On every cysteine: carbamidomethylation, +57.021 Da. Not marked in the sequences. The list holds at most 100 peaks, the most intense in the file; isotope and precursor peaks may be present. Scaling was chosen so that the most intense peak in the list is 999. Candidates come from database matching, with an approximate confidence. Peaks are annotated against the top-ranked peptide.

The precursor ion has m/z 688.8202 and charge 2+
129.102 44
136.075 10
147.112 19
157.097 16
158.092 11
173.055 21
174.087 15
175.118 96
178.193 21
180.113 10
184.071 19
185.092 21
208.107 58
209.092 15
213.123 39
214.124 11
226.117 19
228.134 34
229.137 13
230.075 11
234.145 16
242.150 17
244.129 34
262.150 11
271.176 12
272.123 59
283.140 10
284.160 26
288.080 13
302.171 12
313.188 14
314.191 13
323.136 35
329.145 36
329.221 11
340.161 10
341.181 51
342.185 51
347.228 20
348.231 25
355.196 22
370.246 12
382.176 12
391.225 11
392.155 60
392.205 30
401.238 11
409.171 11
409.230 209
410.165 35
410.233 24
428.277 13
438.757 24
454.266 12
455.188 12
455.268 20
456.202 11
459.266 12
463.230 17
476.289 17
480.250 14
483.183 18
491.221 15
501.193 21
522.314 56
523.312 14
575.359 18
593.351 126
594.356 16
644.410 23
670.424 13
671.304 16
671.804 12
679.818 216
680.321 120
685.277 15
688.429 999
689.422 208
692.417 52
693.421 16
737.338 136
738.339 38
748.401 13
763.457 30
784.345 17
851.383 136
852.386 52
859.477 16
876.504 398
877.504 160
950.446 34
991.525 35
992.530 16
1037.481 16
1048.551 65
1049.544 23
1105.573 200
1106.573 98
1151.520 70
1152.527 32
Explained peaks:
679.818  p-H2O 2+
851.383  y7
737.338  y6
680.321  p-H2O 2+ isotope
175.118  y1
1151.520  y10
208.107  b2-H2O
852.386  y7 isotope
738.339  y6 isotope
323.136  b3-NH3
410.165  b4-NH3
950.446  y8
1152.527  y10 isotope
226.117  b2
463.230  y4-NH3
1037.481  y9
209.092  b2-NH3
480.250  y4
262.150  y2
158.092  y1-NH3
340.161  b3
Top hit: QPNSVNPCAFSR
Estimated probability: 99%
Formula: C57H89N19O19S; Calculated monoisotopic mass: 1375.6303 Da; Bonds covered: 8 of 11; Neutral mass: 1375.626 Da; Order not shown by the fragments: Q1-P2, P7-C8, A9-F10

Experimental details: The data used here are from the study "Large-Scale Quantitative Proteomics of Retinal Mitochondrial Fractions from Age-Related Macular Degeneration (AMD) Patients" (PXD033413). The biological source of the sample is Homo sapiens. Recorded for this sample: material: retinal pigment epithelium, organelle-enriched fraction; clinical group: early AMD (Minnesota Grading System stage 2). The digest was prepared with trypsin. Which instrument? Orbitrap Fusion Lumos.